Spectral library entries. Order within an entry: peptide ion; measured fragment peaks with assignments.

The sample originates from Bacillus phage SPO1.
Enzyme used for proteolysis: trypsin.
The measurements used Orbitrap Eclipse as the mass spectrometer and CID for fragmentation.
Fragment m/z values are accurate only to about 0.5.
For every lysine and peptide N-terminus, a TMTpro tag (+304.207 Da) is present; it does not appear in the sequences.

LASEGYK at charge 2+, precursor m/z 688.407
305.19	12	?
390.24	18	a1
418.22	70	b1
451.22	54	y1
452.29	11	y1 iso1
489.13	43	b2
576.05	25	b3
589.13	16	?
614.09	12	y2
642.20	12	?
656.18	21	?
658.89	11	?
660.15	19	?
665.24	14	?
666.36	14	?
667.02	16	?
670.19	34	?
671.18	66	y3
672.22	14	y3 iso1
679.35	49	parent-H2O++
705.15	32	b4
762.09	11	b5
800.19	17	y4
887.20	44	y5
888.29	11	y5 iso1
897.40	14	a6
925.29	40	b6
943.22	12	?
958.34	84	y6
1071.49	16	?
1146.40	29	?
1147.51	10	?
1214.27	25	?
1215.32	89	?
1216.35	45	?
1217.41	37	?
1218.43	61	?
1219.41	72	?
1220.40	95	?
1221.54	100	?
Confidence: very strong